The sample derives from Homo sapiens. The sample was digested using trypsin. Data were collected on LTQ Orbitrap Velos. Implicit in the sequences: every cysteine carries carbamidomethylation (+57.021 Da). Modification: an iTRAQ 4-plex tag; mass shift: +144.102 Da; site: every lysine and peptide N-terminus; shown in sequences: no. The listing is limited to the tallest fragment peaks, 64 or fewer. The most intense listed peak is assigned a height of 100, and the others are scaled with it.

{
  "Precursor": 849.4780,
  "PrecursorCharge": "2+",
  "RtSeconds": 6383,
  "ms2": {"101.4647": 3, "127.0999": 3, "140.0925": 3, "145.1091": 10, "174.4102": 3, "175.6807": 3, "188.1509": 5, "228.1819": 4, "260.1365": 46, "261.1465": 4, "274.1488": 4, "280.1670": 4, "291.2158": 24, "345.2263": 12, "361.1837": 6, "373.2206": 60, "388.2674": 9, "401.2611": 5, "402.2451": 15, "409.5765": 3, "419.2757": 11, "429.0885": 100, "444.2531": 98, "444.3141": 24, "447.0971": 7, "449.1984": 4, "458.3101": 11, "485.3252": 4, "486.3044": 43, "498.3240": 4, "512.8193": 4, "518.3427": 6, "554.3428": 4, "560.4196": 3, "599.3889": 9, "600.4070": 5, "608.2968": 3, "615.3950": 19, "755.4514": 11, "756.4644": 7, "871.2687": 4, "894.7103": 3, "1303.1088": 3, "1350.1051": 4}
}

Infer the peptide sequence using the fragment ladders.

The precursor appears at m/z 849.4780 with charge 2+; its neutral mass is 1696.941 Da.

The y series goes from the C-terminus, and its starting value is water plus a proton (19.018):
y1 291.2158: +272.1980 = K(+144.10)
y2 419.2757: +128.0599 = Q
y3 518.3427: +99.0670 = V
y4 615.3950: +97.0523 = P
Step from the last y ion to MH+: 1082.55 = an unassigned stretch

The b-ion series, read from the N-terminus, with a start of 1.007 (one proton):
b1 260.1365: +259.1292 = D with the terminal +144.10
b2 373.2206: +113.0841 = L/I
b3 486.3044: +113.0838 = L/I
b4 599.3889: +113.0845 = L/I

The complement of y 615.3950 lies 484.17 from b 599.3889: an unassigned stretch

So far the sequence reads DLLL<484.17>PVQK, with masses in place of the unread parts. Any L could be I.

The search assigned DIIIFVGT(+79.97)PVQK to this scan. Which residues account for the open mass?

484.17 = FVGT(+79.97) (calculated 484.172)
Whole peptide: calculated 1696.941 Da, measured 1696.941.

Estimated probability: 99%
What each peak is: y1 = 291.2158, y2 = 419.2757, y3 = 518.3427, y4 = 615.3950, b1 = 260.1365, b2 = 373.2206, b3 = 486.3044, b4 = 599.3889, y2-H2O = 401.2611, y2-NH3 = 402.2451, y6-H3PO4 = 755.4514, a2 = 345.2263, a3 = 458.3101, intact tag = 145.1091